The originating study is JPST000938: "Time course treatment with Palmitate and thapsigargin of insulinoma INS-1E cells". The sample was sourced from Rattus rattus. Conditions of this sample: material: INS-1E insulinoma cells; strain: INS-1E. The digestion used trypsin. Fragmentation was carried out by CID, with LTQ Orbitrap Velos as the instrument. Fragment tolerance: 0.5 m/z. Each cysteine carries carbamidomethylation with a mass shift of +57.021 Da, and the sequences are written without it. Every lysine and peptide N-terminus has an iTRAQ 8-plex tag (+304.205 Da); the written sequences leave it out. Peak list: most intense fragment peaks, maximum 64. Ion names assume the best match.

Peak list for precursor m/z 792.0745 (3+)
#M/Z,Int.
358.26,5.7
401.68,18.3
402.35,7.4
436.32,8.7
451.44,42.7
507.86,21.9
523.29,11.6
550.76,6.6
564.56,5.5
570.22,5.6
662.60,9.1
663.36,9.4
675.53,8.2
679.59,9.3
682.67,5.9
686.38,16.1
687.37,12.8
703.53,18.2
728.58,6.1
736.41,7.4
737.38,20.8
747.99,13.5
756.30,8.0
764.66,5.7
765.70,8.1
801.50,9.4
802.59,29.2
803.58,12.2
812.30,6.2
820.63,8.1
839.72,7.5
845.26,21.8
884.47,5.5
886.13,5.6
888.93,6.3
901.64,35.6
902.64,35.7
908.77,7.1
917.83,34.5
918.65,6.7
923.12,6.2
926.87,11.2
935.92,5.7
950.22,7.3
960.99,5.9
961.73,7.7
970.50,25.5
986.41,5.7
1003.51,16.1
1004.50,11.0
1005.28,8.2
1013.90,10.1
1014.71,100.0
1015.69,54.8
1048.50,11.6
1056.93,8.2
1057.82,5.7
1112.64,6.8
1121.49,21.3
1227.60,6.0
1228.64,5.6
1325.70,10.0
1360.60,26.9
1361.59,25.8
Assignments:
436.32 y4
523.29 y5 +S
686.38 y6 +Y
902.64 y8 +ES
1003.51 y9 +T
1360.60 y12 +PFL
703.53 b4
802.59 b5 +V
901.64 b6 +V
451.44 b6++
1014.71 b7 +I
737.38 b11++
801.50 b12++ +E
845.26 b13++ +S
926.87 b14++ +Y
970.50 b15++ +S
1013.90 b16++ +S
1121.49 b18++ +SQ
756.30 y7-NH3
884.47 y8-H2O
917.83 b14-H2O++
675.53 a4
803.58 b5 M+1
1004.50 y9 M+1
1015.69 b7 M+1
1361.59 y12 M+1
Top candidate: GNVQVVIPFLTESYSSSQD 99%
Mods: only the fixed ones; Formula: C98[13C]7H164N25[15N]O36; Calculated mass: 2373.2007 Da; From protein: Ubiquitin-like modifier-activating enzyme 1 (Uba1, Q5U300); Residues: 605-623; Neutral mass: 2373.202 Da; Peptide ends: one end was not made by the enzyme